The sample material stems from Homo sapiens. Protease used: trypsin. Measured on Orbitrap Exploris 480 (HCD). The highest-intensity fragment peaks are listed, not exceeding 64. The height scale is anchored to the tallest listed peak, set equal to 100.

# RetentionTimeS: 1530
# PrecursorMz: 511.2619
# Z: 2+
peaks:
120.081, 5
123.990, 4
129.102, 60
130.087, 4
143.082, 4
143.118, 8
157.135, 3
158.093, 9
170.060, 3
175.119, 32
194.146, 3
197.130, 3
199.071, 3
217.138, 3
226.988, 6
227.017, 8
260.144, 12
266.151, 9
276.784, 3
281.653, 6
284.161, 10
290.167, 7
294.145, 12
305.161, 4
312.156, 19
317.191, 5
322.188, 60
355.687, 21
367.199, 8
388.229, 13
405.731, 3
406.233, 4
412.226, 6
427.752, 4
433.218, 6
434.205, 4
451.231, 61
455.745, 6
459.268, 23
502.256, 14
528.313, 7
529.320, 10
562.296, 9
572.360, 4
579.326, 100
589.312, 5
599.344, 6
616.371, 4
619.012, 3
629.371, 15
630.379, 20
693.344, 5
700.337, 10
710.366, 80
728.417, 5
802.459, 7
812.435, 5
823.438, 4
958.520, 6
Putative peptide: (pyro)-ESIMKEFR - strong
Modifications: cyclisation to pyroglutamate on the N-terminus; Chemical formula: C45H72N12O13S; Monoisotopic mass: 1020.5063 Da; Precursor error: +2.9 ppm; Explained intensity: 64%; Bond coverage: 7 of 7; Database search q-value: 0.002; Source protein: Eukaryotic initiation factor 4A-III (EIF4A3, P38919); Protein positions: 317-324; Organism: Homo sapiens; Observed mass: 1020.509 Da
Fragment assignments: y4 = 579.326, y5 = 710.366, y3 = 451.231, y2 = 322.188, y1 = 175.119, y5(2+) = 355.687, b3 = 312.156, precursor-H2O(2+) = 502.256, b3-H2O = 294.145, MK internal = 260.144, b6 = 700.337, a3 = 284.161, y4-NH3 = 562.296, y1-NH3 = 158.093, y4(2+) = 290.167, y3-H2O = 433.218, y7(2+) = 455.745, y6(2+) = 412.226, y4-NH3(2+) = 281.653, y5-NH3 = 693.344, F immonium = 120.081, y2-NH3 = 305.161, y3-NH3 = 434.205, b2 = 199.071